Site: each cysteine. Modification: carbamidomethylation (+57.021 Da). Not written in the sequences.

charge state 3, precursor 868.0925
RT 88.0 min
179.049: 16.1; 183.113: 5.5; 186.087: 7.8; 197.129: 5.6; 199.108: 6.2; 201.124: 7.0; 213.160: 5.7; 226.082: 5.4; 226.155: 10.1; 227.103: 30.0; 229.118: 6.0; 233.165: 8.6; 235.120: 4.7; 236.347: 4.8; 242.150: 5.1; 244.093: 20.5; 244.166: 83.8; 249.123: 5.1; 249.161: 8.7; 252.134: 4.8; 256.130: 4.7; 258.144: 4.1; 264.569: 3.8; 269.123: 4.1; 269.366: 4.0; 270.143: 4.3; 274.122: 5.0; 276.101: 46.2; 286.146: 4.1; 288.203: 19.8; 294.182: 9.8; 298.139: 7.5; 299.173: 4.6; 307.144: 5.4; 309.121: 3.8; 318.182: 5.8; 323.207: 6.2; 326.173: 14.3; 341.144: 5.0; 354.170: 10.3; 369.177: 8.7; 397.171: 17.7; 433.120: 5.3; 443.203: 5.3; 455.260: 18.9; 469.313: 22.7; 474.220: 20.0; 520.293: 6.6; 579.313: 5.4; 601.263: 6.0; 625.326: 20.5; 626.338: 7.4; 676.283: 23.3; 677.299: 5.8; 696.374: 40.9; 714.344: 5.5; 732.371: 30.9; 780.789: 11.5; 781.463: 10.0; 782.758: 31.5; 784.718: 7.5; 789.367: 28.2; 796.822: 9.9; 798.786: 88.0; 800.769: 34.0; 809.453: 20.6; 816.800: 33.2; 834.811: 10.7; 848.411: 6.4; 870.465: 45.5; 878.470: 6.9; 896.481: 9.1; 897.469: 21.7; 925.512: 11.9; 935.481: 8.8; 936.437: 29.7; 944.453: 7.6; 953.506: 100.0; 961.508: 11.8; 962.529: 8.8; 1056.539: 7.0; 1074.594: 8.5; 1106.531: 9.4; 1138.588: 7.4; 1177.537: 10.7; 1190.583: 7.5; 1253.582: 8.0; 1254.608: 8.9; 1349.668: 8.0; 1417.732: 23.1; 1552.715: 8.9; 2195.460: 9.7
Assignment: ERIPEALSGPPSDFGLFLSDDDPK (99%)
Modified residues: none | Formula: C116H176N28O40 | Calculated mass: 2601.2599 Da | Precursor error: -1.6 ppm | Backbone bonds with an ion: 14 of 23 | Measured neutral mass: 2601.256 Da | Order taken from the database: E1-R2, I3-E5, P11-D13, G15-L16, S19-D20, P23-K24
Peak annotations: 226.155: y2-H2O, 244.166: y2, 252.134: internal GPP, 258.144: internal LSG, 269.123: b2-NH3, 286.146: b2, 298.139: internal PEA, 318.182: internal FGL, 397.171: internal PPSD, 433.120: internal SDDD, 474.220: y4, 601.263: internal PPSDFG, 625.326: b5, 676.283: y6, 696.374: b6, 781.463: a7, 789.367: y7, 809.453: b7, 878.470: b8-H2O, 896.481: b8, 925.512: a9, 935.481: b9-H2O, 936.437: y8, 953.506: b9, 1106.531: y10, 1253.582: y11, 1349.668: b13, 1552.715: y14

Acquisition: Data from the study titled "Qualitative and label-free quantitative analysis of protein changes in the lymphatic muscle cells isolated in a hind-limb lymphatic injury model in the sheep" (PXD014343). The sample was prepared from Ovis aries. Protease for the digest: trypsin. The measurements were made on Q Exactive.